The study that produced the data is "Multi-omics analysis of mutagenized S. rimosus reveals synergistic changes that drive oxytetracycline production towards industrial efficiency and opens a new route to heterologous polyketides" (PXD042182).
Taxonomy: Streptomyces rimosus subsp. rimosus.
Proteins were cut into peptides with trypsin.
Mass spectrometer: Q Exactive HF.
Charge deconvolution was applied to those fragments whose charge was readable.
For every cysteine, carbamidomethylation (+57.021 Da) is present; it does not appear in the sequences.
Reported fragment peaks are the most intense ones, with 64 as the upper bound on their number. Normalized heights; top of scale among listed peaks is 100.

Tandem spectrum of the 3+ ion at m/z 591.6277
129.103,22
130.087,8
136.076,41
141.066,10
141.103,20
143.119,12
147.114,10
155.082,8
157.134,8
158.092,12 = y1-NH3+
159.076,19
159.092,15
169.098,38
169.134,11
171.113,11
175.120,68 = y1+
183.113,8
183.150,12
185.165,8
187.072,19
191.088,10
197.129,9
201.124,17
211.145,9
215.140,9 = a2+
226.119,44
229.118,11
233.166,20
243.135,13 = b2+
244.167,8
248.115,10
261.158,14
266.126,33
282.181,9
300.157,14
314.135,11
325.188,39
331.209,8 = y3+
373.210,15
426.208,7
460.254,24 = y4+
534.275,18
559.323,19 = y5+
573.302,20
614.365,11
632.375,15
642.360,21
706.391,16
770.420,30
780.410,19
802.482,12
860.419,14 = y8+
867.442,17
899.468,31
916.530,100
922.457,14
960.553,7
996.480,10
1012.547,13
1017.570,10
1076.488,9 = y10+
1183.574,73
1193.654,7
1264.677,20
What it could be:
#1 IEVVNAASEDDAVEVGR (confidence 90%)
Modified residues: none; Precursor error: +1.4 ppm; Explained intensity: 15%; Cleavages seen: 7 of 16; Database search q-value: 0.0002; Organism: Streptomyces rimosus